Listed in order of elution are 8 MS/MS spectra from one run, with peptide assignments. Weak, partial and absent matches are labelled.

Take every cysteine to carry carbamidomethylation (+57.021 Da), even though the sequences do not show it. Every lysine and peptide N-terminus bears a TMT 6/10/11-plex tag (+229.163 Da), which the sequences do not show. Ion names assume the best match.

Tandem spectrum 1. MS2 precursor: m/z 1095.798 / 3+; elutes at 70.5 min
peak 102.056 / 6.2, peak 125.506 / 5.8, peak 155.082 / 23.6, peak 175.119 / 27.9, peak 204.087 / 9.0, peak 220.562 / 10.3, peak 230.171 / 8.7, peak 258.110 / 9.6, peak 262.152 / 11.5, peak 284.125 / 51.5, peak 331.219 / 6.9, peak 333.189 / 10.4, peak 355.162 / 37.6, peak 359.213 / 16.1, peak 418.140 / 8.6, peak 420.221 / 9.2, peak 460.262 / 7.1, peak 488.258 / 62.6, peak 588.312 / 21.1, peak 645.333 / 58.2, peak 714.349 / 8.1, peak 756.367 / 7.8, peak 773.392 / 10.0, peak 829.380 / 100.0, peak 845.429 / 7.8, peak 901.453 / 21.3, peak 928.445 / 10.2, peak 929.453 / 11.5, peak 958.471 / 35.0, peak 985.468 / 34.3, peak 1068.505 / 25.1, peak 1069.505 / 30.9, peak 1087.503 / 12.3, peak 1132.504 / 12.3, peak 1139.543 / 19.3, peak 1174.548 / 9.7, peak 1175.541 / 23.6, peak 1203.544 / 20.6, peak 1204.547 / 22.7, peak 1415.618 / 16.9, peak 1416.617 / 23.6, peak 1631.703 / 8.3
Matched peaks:
175.119 → y1 +R
262.152 → y2 +S
333.189 → y3 +A
420.221 → y4 +S
588.312 → y6 +PA
645.333 → y7 +G
773.392 → y8 +Q
901.453 → y10 +GA
958.471 → y11 +G
1174.548 → y13 +SE
359.213 → b1 +E
488.258 → b2 +E
714.349 → b4 +PE
829.380 → b5 +D
928.445 → b6 +V
985.468 → b7 +G
1132.504 → b8 +M(+15.99)
1203.544 → b9 +A
756.367 → y8-NH3
1069.505 → y12-H2O
1415.618 → y16-H3PO4
1068.505 → b8-CH4SO
1139.543 → b9-CH4SO
331.219 → a1
460.262 → a2
1175.541 → a9
155.082 → int PG
258.110 → int GEA
284.125 → int PGE
355.162 → int APGE
102.056 → Imm-E
230.171 → cleaved tag
929.453 → b6 M+1
1204.547 → b9 M+1
1416.617 → y16-H3PO4 M+1
Candidate sequences:
1) EEPEDVGM(+15.99)APGEASQGS(+79.97)DSEGGAQGPASASR	likely, 80%
2) EEPEDVGM(+15.99)APGEAS(+79.97)QGSDSEGGAQGPASASR	unlikely, 15%
3) EEPEDVGM(+15.99)APGEASQGSDS(+79.97)EGGAQGPASASR	unlikely, 5%
Positional isomers that this scan does not fully resolve.

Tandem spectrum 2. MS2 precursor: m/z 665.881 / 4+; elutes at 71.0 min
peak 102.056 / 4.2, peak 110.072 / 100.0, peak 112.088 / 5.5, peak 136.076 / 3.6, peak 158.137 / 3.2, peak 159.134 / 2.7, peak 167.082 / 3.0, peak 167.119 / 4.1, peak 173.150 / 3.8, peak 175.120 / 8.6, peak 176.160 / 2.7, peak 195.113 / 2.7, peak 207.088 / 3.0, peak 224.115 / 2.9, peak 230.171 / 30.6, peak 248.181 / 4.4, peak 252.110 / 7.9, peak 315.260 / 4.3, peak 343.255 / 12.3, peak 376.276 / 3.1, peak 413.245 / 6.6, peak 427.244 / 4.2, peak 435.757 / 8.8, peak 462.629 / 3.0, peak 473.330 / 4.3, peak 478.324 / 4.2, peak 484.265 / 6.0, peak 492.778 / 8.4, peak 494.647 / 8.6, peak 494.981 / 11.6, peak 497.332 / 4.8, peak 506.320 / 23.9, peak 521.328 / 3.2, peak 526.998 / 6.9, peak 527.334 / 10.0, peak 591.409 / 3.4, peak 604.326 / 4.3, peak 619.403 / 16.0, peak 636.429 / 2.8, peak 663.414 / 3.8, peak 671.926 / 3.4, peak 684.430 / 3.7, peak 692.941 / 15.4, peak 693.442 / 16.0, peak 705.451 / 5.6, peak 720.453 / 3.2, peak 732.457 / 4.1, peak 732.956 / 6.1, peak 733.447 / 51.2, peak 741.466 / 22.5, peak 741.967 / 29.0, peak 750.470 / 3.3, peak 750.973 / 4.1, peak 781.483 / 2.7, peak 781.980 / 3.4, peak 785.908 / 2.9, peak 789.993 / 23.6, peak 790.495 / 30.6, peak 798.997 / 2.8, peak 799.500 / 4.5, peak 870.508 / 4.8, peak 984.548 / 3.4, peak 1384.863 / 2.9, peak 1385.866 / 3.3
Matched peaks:
175.120 → y1 +R
343.255 → b1 +L
506.320 → b2 +Y
619.403 → b3 +I
733.447 → b4 +N
870.508 → b5 +H
435.757 → b5^2
984.548 → b6 +N
492.778 → b6^2
1384.863 → y8-H3PO4
692.941 → y8-H3PO4^2
741.466 → y9-H3PO4^2
789.993 → y10-H3PO4^2
427.244 → b5-NH3^2
484.265 → b6-NH3^2
315.260 → a1
478.324 → a2
591.409 → a3
705.451 → a4
167.119 → int PP-CO
195.113 → int PP
224.115 → int NH-CO
252.110 → int NH
102.056 → Imm-E
110.072 → Imm-H
112.088 → Imm-R-NH3
136.076 → Imm-Y
230.171 → cleaved tag
693.442 → y8-H3PO4^2 M+1
741.967 → y9-H3PO4^2 M+1
790.495 → y10-H3PO4^2 M+1
1385.866 → y8-H3PO4 M+1
Candidate sequences:
1) LYINHNPPPLSKS(+79.97)KER	possible, 50%
2) LYINHNPPPLS(+79.97)KSKER	possible, 45%
Positional isomers that this scan does not fully resolve.

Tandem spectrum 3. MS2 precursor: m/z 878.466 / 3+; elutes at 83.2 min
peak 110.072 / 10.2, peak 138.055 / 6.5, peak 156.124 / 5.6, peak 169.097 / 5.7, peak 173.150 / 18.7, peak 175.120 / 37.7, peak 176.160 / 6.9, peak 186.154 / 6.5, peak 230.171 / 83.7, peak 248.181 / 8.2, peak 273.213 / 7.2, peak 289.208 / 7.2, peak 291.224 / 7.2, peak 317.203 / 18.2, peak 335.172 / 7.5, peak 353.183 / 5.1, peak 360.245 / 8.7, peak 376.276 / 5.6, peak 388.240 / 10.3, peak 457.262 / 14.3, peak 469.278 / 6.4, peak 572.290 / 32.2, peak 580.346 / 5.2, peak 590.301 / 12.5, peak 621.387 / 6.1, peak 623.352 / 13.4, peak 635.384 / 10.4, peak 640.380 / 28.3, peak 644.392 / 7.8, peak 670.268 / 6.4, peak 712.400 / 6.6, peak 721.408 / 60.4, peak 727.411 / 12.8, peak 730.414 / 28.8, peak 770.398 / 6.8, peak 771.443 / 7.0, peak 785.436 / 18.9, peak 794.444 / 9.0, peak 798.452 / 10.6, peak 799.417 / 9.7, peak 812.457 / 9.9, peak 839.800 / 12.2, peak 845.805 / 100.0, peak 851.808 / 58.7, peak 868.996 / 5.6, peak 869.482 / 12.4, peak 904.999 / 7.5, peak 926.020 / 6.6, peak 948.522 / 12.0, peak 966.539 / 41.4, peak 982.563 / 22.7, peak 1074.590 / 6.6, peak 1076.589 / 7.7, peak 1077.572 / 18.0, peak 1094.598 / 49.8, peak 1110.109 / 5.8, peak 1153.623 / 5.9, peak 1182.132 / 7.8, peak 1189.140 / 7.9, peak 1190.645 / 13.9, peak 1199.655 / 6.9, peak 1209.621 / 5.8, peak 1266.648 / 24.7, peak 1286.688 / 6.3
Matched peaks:
175.120 → y1 +R
640.380 → y6
727.411 → y7 +S
798.452 → y8 +A
869.482 → y9 +A
966.539 → y10 +P
1094.598 → y11 +Q
1209.621 → y12 +D
1266.648 → y13 +G
812.457 → y14^2 +K
868.996 → y15^2 +L
926.020 → y16^2 +N
982.563 → y17^2 +I
317.203 → b1 +S
388.240 → b2 +A
670.268 → b4 +S(+79.97)D
770.398 → b10^2
469.278 → y4-NH3
623.352 → y6-NH3
948.522 → y10-H2O
1076.589 → y11-H2O
1077.572 → y11-NH3
1074.590 → y19-H3PO4^2
1110.109 → y20-H3PO4^2
457.262 → b3-H3PO4
572.290 → b4-H3PO4
799.417 → b6-H3PO4
635.384 → b8-H3PO4^2
721.408 → b10-H3PO4^2
785.436 → b11-H3PO4^2
904.999 → b14-H3PO4^2
289.208 → a1
360.245 → a2
845.805 → parent-H3PO4^3
169.097 → int PA
353.183 → int PGPT
230.171 → cleaved tag
Candidate sequences:
1) SAS(+79.97)DINLKGDQPAASPGPTLR	confident, 99%
Chemical formula: C104[13C]8H188N29[15N]2O39P
Calculated mass: 2632.3627 Da
Cleavages seen: 15 of 20
Order not shown by the fragments: S3-D4, P16-L20

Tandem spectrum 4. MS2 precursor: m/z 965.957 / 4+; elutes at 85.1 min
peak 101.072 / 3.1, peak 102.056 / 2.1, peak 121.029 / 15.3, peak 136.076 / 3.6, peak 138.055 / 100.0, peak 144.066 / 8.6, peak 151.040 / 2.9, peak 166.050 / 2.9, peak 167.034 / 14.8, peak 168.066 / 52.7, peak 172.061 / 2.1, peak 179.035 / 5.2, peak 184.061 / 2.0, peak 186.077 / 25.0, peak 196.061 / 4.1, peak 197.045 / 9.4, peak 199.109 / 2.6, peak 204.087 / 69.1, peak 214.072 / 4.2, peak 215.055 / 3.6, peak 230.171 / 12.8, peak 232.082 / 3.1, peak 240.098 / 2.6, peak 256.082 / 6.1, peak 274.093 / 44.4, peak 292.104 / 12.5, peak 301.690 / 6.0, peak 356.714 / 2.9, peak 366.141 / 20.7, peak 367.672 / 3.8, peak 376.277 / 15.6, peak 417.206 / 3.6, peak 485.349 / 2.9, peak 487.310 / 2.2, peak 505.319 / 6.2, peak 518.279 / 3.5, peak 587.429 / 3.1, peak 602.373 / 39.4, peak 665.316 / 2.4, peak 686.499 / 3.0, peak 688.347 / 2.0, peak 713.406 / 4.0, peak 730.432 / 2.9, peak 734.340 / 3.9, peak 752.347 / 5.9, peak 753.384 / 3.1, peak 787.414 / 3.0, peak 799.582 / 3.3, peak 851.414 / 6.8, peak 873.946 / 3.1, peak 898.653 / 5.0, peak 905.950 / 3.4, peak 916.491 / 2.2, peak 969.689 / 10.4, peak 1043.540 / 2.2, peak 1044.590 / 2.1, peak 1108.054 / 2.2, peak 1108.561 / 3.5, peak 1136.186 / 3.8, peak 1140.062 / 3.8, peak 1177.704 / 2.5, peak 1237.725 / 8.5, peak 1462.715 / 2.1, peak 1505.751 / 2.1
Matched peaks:
376.277 → y1 +K
505.319 → y2 +E
602.373 → y3 +P
301.690 → y3^2
730.432 → y4 +Q
518.279 → b4
665.316 → b5 +M(+15.99)
752.347 → b6 +S
851.414 → b7 +V
905.950 → b16^2
1140.062 → b20^2
487.310 → y2-H2O
713.406 → y4-NH3
356.714 → y4-H2O^2
688.347 → b6-CH4SO
734.340 → b6-H2O
787.414 → b7-CH4SO
101.072 → Imm-Q
102.056 → Imm-E
230.171 → cleaved tag
Candidate sequences:
1) SGSGM(+15.99)SVISSSSVDQRLPEEPSS(+79.97)EDEQQPEK	possible, 45%
2) SGSGM(+15.99)SVISSSSVDQRLPEEPS(+79.97)SEDEQQPEK	possible, 40%
Positional isomers that this scan does not fully resolve.

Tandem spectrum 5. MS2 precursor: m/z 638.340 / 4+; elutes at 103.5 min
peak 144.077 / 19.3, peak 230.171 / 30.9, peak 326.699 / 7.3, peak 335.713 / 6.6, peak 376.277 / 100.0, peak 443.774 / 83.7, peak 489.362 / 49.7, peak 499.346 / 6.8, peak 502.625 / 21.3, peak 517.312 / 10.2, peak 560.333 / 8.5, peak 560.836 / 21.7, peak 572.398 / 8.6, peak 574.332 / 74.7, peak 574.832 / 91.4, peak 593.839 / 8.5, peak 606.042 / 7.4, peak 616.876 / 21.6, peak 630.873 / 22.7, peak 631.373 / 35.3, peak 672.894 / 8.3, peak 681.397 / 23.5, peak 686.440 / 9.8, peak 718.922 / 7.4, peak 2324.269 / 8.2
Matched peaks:
376.277 → y1 +K
489.362 → y2 +L
443.774 → b4^2
517.312 → b5^2 +F
574.332 → b6^2 +N
630.873 → b7^2 +L
681.397 → b8^2 +T
572.398 → y3-CH4SO
686.440 → y4-CH4SO
230.171 → cleaved tag
574.832 → b6^2 M+1
Candidate sequences:
1) KSPDFNLTGSQS(+79.97)NM(+15.99)LK	possible, 55%
2) KSPDFNLTGS(+79.97)QSNM(+15.99)LK	unlikely, 30%
Positional isomers that this scan does not fully resolve.

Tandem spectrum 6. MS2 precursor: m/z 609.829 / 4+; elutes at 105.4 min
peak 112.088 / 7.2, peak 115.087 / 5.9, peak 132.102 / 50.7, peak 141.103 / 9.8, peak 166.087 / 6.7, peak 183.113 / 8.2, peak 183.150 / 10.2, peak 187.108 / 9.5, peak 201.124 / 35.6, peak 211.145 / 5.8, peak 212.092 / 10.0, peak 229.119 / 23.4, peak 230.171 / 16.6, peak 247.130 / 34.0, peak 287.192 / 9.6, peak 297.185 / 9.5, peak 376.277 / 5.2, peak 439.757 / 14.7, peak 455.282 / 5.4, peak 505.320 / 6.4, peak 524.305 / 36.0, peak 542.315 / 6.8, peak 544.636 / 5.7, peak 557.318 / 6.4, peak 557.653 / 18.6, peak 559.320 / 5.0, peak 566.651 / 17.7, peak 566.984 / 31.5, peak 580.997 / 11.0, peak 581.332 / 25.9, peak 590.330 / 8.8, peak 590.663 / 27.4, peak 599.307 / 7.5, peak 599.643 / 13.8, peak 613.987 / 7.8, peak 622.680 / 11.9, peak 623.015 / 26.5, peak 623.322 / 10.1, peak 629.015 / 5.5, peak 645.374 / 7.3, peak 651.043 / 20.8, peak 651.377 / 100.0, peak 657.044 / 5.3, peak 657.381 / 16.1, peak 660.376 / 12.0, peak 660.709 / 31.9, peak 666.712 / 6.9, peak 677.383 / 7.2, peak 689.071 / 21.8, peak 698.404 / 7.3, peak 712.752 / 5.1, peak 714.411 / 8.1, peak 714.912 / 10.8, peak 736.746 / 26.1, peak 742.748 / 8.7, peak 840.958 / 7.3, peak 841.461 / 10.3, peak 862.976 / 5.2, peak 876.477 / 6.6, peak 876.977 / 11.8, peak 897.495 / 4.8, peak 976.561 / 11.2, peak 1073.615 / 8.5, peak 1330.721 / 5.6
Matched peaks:
132.102 → y1 +L
247.130 → y2 +D
287.192 → b1 +G
455.282 → b3 +PA
599.307 → b15^3
229.119 → y2-H2O
524.305 → b4-H3PO4
439.757 → b7-H3PO4^2
559.320 → b10-H3PO4^2
112.088 → Imm-R-NH3
230.171 → cleaved tag
599.643 → b15^3 M+1
Candidate sequences:
1) GPAS(+79.97)PTRPAAPRPTEAPLLDL	possible, 50%
2) GPASPT(+79.97)RPAAPRPTEAPLLDL	possible, 40%
Positional isomers that this scan does not fully resolve.

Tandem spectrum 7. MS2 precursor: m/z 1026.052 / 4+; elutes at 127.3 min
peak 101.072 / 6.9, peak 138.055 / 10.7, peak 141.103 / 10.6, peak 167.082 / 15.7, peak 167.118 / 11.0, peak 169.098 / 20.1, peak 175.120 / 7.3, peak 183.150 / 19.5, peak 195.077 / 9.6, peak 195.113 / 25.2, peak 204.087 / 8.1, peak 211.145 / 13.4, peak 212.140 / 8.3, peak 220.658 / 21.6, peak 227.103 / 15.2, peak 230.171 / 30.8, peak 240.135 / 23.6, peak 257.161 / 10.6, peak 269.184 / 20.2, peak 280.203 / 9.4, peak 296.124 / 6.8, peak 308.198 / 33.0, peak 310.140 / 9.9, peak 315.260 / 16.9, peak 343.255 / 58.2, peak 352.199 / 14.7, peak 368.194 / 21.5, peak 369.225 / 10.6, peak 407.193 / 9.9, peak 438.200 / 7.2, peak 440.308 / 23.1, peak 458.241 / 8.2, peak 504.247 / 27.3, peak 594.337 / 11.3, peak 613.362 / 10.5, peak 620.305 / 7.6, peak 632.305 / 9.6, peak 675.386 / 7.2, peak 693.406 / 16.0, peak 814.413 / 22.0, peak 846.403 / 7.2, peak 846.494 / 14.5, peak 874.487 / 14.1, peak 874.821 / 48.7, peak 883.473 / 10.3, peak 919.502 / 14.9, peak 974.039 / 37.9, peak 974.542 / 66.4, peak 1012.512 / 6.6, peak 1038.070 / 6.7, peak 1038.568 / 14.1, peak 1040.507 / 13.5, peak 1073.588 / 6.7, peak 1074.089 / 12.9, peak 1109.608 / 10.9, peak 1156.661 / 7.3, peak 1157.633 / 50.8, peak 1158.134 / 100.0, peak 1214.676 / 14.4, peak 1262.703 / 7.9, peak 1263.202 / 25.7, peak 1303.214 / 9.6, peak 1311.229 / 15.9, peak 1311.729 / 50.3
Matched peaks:
175.120 → y1 +R
369.225 → y3 +PP
594.337 → y5 +PQ
693.406 → y6 +V
919.502 → y8 +PE
974.039 → y18^2
1038.070 → y19^2 +Q
1073.588 → y20^2 +A
1157.633 → y22^2 +PA
1262.703 → y24^2 +PL
1311.229 → y25^2 +P
874.487 → y25^3
343.255 → b1 +L
440.308 → b2 +P
846.494 → b6
352.199 → y3-NH3
1156.661 → b9-H3PO4
315.260 → a1
240.135 → int PAA
308.198 → int PPL
310.140 → int PPD
368.194 → int PAAQ
407.193 → int PPPD
438.200 → int PPDQ
504.247 → int PPPPD
632.305 → int PPPPDQ
101.072 → Imm-Q
230.171 → cleaved tag
974.542 → y18^2 M+1
1038.568 → y19^2 M+1
1074.089 → y20^2 M+1
1158.134 → y22^2 M+1
Candidate sequences:
1) LPPPPDQLS(+79.97)PEPPLPAAQPLTSASTLTRPEVPQPPR	probable, 90%
Chemical formula: C179[13C]4H296N46[15N]O57P
Calculated mass: 4100.1550 Da
Cleavages seen: 14 of 35
Order not shown by the fragments: P3-D6, Q7-E11, P13-L14, P15-A16, P19-R28, P29-E30, P32-Q33

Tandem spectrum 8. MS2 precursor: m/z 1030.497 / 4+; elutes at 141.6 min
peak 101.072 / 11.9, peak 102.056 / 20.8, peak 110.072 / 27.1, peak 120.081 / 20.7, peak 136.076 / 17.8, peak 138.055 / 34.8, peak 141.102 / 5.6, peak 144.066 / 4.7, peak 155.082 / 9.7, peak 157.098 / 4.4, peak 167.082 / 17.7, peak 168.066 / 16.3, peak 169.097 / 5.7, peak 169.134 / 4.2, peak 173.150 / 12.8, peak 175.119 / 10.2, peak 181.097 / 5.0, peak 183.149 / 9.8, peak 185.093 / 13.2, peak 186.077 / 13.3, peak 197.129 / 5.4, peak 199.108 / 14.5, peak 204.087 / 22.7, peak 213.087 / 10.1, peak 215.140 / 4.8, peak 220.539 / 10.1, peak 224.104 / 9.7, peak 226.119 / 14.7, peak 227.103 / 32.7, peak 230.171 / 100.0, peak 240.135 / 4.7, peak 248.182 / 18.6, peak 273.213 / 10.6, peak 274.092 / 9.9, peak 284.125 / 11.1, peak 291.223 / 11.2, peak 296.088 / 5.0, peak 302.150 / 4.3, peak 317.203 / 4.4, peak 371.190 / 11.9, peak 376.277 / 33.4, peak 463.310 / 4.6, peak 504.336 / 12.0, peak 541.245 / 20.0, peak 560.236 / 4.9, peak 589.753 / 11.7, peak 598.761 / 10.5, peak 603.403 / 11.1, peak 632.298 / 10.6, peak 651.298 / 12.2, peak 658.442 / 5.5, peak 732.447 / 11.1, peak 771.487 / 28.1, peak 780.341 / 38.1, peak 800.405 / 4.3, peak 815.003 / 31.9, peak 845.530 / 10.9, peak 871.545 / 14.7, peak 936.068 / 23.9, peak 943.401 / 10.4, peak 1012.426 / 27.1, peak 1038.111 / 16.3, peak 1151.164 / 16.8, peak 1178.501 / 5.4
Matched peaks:
376.277 → y1 +K
504.336 → y2 +Q
603.403 → y3 +V
732.447 → y4 +E
845.530 → y5 +I
658.442 → y7^2 +KI
771.487 → y9^2 +PE
815.003 → y10^2 +S
871.545 → y11^2 +I
936.068 → y12^2 +E
1038.111 → y14^2 +GF
1151.164 → y16^2 +PE
317.203 → b1 +S
651.298 → b4 +SCS
780.341 → b5 +E
943.401 → b6 +Y
1012.426 → b7-H3PO4
284.125 → int PEG
560.236 → int PEGFE
101.072 → Imm-Q
102.056 → Imm-E
120.081 → Imm-F
136.076 → Imm-Y
230.171 → cleaved tag
Candidate sequences:
1) SSCSEYS(+79.97)PSIES(+79.97)DPEGFEISPEKIIEVQK	likely, 75%
2) SSCSEYS(+79.97)PS(+79.97)IESDPEGFEISPEKIIEVQK	unlikely, 20%
Positional isomers that this scan does not fully resolve.

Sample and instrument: Source species: Mus musculus. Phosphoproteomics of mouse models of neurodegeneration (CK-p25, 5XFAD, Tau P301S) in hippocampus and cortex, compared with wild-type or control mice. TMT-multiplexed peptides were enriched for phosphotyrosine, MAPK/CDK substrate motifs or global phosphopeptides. Proteolysis: trypsin. Fragmentation was carried out by HCD.